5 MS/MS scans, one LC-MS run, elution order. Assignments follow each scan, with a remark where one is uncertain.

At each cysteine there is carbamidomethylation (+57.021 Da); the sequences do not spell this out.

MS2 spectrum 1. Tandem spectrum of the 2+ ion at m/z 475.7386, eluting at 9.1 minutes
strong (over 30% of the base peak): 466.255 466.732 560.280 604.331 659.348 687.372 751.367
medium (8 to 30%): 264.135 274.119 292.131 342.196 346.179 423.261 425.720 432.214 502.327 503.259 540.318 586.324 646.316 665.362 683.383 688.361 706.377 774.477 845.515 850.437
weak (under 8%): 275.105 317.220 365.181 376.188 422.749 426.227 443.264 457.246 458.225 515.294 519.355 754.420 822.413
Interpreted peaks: -
Ranked matches: none found
Seems to contain ions of: VVM[+15.9949]TADAVK (2+, m/z 475.26): y3 317.220, b3 346.179, y6 604.331, y7 751.367, y8 850.437

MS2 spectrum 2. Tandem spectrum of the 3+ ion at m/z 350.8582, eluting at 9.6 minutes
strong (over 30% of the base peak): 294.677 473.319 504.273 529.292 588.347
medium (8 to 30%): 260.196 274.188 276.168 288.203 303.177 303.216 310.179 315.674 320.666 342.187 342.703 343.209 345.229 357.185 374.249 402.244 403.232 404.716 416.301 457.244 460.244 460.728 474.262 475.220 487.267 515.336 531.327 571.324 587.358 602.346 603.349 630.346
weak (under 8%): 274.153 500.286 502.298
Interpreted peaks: -
Ranked matches: none found

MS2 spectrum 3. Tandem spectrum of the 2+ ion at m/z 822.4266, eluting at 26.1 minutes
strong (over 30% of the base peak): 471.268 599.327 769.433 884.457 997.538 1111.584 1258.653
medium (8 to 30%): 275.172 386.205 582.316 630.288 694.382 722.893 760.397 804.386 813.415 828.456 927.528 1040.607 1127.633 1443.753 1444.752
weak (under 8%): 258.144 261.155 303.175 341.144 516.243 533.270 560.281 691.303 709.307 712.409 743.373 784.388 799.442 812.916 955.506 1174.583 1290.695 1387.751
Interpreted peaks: -
Ranked matches: unidentified

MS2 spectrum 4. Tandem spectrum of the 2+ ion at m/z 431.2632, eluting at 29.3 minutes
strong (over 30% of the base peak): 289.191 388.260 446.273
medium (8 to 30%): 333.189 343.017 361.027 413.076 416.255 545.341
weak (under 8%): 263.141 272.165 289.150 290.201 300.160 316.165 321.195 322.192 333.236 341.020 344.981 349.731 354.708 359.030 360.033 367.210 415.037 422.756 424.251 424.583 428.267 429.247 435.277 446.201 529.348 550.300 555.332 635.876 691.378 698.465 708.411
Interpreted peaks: -
Ranked matches: not identified

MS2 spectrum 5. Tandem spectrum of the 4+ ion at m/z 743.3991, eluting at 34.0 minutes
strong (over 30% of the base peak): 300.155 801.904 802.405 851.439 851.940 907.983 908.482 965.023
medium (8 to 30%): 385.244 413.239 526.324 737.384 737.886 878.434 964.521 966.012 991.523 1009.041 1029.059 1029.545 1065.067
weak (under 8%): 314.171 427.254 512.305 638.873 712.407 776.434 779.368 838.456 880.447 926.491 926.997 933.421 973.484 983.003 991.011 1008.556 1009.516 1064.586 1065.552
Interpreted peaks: -
Ranked matches: none found

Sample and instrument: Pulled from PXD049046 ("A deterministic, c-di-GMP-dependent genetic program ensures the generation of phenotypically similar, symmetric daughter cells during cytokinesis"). The biological material was derived from Myxococcus xanthus. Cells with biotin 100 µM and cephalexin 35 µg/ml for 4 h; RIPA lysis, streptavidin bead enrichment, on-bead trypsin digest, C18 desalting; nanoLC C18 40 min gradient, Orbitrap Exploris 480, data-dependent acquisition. Experimental condition: material: cells; treatment: biotin 100 µM and cephalexin 35 µg/ml; time: 4 h; medium: 1% CTT liquid medium; extract: streptavidin enrichment of biotinylated proteins, on-bead tryptic digest. Proteins were digested with trypsin. These are HCD spectra acquired on Orbitrap Exploris 480.